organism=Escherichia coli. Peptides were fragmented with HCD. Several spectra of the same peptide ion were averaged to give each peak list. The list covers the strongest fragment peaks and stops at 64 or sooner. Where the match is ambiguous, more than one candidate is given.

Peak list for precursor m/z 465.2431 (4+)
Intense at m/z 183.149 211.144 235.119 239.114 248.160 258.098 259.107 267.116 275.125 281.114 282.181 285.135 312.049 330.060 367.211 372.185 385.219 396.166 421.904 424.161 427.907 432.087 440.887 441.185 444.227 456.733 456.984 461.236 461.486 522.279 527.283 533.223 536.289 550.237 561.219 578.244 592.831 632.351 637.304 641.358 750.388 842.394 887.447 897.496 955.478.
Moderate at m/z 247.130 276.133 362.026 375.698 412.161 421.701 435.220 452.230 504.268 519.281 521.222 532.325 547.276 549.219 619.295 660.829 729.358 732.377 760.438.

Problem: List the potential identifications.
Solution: Q[Gln->pyro-Glu]YHHPLVIHLDHHTK
Confidence in the match: 99%
Competing matches: n/a

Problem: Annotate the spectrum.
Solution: 248.160 is y2; 522.279 is y4; 637.304 is y5; 750.388 is y6; 444.227 is y7^2; 385.219 is y3; 367.211 is y3-H2O; 887.447 is y7; 504.268 is y4-H2O; 412.161 is b3; 549.219 is b4; 619.295 is y5-H2O; 375.698 is y6^2; 435.220 is y7-H2O^2; 521.222 is a4; 732.377 is y6-H2O

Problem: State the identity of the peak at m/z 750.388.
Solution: The ion y6 accounts for m/z 750.388: the last 6 residues (LDHHTK), charge 1+.

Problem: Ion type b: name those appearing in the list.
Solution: b3 and b4.

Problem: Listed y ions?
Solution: y2, y3, y4, y5, y6 and y7.